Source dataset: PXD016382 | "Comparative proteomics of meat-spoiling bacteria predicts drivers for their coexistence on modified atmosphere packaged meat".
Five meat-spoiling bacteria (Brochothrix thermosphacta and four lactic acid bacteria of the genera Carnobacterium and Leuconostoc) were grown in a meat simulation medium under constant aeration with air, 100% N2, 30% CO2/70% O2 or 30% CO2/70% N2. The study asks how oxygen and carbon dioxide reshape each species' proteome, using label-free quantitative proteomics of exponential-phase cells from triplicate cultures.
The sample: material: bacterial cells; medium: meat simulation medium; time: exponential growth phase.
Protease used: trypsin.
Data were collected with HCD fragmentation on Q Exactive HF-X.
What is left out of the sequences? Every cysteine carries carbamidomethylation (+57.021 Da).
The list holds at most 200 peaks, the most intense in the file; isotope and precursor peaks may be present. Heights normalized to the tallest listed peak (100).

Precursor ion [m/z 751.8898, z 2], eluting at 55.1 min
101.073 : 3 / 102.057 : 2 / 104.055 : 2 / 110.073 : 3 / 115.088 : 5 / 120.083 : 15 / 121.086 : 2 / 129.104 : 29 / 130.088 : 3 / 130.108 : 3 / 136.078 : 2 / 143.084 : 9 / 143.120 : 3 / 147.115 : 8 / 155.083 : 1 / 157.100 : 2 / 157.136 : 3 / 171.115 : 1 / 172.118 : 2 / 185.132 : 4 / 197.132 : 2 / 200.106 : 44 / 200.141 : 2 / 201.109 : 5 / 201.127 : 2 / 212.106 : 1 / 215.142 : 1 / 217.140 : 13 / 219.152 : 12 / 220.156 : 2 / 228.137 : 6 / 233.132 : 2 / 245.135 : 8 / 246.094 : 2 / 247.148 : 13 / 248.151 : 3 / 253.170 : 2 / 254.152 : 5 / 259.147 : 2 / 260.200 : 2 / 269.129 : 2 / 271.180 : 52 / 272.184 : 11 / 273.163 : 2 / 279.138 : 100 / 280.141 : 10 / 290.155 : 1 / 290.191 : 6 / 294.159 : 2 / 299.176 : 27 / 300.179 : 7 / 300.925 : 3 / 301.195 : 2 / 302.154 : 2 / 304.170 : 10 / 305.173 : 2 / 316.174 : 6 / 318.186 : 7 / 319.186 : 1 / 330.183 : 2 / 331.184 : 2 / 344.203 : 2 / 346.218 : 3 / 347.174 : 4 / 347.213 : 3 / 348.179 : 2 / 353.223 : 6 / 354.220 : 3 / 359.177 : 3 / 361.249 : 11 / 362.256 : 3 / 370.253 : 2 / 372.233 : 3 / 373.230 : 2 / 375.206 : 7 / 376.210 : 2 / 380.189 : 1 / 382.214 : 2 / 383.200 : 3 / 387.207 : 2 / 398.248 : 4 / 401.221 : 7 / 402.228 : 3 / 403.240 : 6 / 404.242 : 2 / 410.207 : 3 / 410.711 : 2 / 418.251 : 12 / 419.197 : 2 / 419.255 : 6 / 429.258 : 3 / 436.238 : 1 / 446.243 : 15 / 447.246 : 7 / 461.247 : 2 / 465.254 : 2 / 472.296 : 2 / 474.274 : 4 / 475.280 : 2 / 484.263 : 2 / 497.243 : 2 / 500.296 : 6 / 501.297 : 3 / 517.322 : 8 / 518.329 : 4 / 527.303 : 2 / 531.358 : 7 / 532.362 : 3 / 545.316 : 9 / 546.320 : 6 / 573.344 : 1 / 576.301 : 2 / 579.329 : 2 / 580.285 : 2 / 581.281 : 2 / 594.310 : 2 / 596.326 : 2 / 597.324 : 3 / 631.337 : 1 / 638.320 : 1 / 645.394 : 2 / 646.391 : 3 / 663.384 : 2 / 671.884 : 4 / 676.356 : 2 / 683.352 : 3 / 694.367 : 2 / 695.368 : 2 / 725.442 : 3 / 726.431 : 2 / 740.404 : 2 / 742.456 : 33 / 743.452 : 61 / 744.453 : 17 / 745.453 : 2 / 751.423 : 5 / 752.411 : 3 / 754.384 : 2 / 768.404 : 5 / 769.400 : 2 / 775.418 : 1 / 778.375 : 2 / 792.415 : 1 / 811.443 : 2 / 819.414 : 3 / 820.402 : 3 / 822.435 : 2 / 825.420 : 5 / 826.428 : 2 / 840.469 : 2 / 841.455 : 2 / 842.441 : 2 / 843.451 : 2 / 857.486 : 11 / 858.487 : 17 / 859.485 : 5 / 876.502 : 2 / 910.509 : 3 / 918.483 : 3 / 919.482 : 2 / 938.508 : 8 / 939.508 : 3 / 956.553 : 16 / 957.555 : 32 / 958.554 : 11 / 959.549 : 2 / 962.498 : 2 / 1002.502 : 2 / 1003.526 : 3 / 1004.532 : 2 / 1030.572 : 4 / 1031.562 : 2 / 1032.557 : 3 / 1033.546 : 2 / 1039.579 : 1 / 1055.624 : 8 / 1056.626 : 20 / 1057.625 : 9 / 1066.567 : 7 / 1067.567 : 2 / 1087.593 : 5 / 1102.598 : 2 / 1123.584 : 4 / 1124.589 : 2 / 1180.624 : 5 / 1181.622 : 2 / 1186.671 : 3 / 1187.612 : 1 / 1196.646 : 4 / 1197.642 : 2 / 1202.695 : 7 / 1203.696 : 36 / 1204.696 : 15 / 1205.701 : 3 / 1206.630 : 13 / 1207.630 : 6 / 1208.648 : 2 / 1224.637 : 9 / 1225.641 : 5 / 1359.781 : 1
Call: MLALAMHGLQGTPY
Match confidence: very strong, 99%
Modified residues: none; Formula: C67H107N17O18S2; Calculated monoisotopic mass: 1501.7421 Da; Cleavages seen: 11 of 13; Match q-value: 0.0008; Peptide ends: one end was not made by the enzyme
Labelled peaks:
101.07	Imm-Q
104.06	Imm-M
110.07	Imm-H
136.08	Imm-Y
217.14	a2
245.14	b2
279.14	y2
280.14	y2 iso1
299.18	int. GLQ
300.18	int. GLQ iso1
316.17	b3
380.19	y3
419.20	y4-H2O
429.26	b4
436.24	int. HGLQ
500.30	b5
501.30	b5 iso1
594.31	y11^2
631.34	b6
740.40	a7
768.40	b7
769.40	b7 iso1
825.42	b8
826.43	b8 iso1
910.51	a9
938.51	b9
939.51	b9 iso1
1066.57	b10
1067.57	b10 iso1
1123.58	b11
1124.59	b11 iso1
1187.61	y11
1196.65	a12
1197.64	a12 iso1
1206.63	b12-H2O
1207.63	b12-H2O iso1
1224.64	b12
1225.64	b12 iso1